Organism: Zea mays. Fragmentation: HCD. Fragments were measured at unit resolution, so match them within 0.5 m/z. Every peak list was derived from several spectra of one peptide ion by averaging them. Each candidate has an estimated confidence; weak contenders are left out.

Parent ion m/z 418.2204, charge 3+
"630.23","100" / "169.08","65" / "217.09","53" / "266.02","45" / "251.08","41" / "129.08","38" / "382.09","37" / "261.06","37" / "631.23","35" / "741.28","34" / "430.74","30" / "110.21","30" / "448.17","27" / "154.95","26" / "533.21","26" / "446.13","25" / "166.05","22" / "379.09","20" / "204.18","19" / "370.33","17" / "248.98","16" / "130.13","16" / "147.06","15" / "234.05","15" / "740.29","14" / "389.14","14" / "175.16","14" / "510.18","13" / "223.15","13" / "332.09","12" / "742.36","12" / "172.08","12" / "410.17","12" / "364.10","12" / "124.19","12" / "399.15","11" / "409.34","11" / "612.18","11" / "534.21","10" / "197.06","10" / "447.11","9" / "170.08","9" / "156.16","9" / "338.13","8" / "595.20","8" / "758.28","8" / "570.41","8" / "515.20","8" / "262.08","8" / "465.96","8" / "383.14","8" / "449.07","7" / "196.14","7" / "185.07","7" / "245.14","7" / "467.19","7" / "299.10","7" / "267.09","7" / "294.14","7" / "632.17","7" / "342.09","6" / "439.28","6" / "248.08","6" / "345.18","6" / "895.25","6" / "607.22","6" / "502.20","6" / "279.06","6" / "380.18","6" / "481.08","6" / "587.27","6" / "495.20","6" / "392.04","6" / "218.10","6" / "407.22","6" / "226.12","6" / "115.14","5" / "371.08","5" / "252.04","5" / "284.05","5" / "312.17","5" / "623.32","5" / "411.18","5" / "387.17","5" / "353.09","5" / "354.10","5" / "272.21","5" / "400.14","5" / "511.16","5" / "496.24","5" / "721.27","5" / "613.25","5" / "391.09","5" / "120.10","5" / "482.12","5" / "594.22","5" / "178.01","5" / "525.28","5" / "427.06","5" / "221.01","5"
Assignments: 147.06 y1, 204.18 y2, 261.06 y3, 332.09 y4, 389.14 y5, 446.13 y6, 533.21 y7, 630.23 y8, 758.28 y9, 448.17 y10++, 570.41 y12++, 245.14 b2, 495.20 b4, 623.32 b5, 525.28 b11++, 129.08 y1-H2O, 515.20 y7-H2O, 740.29 y9-H2O, 217.09 a2, 447.11 y6 M+1, 534.21 y7 M+1, 631.23 y8 M+1
Sequence: IMIHQPSGGAGGK (99%)
Calculated mass: 1251.6394 Da; Bond coverage: 12 of 12; Order not fixed by the main ion series: none